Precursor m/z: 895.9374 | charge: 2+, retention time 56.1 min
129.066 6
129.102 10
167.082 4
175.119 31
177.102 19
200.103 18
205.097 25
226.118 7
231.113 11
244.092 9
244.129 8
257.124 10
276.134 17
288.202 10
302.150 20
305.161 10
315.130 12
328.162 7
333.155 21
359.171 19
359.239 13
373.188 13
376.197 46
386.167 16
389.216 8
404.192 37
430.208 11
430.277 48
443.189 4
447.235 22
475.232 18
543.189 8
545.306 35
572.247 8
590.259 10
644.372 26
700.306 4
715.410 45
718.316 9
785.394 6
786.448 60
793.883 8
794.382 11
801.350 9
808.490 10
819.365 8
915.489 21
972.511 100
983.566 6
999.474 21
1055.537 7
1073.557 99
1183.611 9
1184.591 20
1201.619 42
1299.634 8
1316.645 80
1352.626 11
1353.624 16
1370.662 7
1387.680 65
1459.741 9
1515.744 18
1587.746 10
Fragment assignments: y1+ (175.119), y2+ (288.202), y3+ (359.239), y4+ (430.277), y5+ (545.306), y6+ (644.372), y7+ (715.410), y8+ (786.448), y9+ (915.489), y10+ (972.511), y11+ (1073.557), y12+ (1201.619), y13+ (1316.645), y14+ (1387.680), y16+ (1515.744), b2+ (205.097), b3+ (276.134), b4+ (333.155), b5+ (404.192), b6+ (475.232), b7+ (590.259), b8+ (718.316), b9+ (819.365), y12-H2O+ (1183.611), y12-NH3+ (1184.591), y14-NH3+ (1370.662), b7-H2O+ (572.247), b8-H2O+ (700.306), b9-H2O+ (801.350), a2+ (177.102), a4+ (305.161), a5+ (376.197), a6+ (447.235), int. AG (129.066), int. AGA (200.103), int. DQ (244.092), int. ADQ (315.130), int. AADQ (386.167)
Top hit: GFAGAADQTGEAAVDAAIR
Posterior probability: 0.99
Alternatives: none
PTMs: none | Molecular formula: C75H119N23O28 | Explained intensity: 80% | Cleavages seen: 17 of 18 | Organism: Paracoccus denitrificans | Measured neutral mass: 1789.860 Da | Residues whose order the peaks leave open: G1-F2

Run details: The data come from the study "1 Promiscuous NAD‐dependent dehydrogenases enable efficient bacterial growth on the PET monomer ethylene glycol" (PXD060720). Sampled organism(s): Paracoccus denitrificans SD1. Recorded for this sample: material: cells. Cleaved with trypsin. Precursors were fragmented using HCD; instrument: Orbitrap Exploris 480.